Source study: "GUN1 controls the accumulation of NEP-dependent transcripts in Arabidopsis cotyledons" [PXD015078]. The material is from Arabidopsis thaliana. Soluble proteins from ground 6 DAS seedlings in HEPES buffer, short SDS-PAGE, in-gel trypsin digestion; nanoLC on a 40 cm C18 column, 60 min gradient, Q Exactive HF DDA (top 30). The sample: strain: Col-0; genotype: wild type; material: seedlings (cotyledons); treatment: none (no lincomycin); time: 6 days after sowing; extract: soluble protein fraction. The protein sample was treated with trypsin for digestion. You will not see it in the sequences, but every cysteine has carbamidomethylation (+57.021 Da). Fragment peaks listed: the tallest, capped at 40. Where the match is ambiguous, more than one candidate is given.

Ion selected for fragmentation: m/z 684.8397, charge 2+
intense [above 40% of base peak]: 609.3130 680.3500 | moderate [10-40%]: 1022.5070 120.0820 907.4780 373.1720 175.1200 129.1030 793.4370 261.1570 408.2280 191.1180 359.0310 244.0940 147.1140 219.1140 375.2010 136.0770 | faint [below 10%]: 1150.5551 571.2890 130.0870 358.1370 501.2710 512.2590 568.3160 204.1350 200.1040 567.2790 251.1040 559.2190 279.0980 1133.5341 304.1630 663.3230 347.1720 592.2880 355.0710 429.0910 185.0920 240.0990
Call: FAQDNIAPHAER (secure)
Error: +4.8 ppm; From protein: Isovaleryl-CoA dehydrogenase, mitochondrial (IVD, Q9SWG0); Residues: 45-56; Species: Arabidopsis thaliana; Order taken from the database: F1-A2
Peak annotations:
120.08	Imm-F
175.12	y1
191.12	a2
200.10	int. AQ
219.11	b2
244.09	int. QD
304.16	y2
347.17	b3
358.14	int. QDN
375.20	y3
512.26	y4
559.22	b5-17
592.29	y5-17
609.31	y5
663.32	y6-17
680.35	y6
793.44	y7
907.48	y8
1022.51	y9
1133.53	y10-17
1150.56	y10